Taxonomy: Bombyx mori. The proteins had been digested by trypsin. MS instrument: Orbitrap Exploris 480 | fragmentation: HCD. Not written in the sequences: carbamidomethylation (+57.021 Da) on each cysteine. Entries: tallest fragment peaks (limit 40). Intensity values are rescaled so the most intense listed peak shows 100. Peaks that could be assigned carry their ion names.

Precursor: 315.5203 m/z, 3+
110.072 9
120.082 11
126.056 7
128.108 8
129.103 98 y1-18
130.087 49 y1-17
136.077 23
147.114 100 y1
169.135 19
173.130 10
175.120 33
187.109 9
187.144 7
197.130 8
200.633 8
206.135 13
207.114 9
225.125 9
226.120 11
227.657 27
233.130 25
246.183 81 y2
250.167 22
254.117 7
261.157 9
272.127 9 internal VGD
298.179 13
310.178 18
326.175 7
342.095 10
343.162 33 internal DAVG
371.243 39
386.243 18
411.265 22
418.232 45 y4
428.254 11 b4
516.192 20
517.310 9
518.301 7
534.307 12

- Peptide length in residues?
  9 residues in total.

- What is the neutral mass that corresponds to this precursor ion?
  943.539 Da [(m/z − 1.00728) × 3].

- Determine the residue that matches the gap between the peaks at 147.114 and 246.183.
  The interval measures 99.069 and matches valine (V), residue mass 99.068.

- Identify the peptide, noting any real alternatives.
  LKDAVGDVK
Assignment confidence: good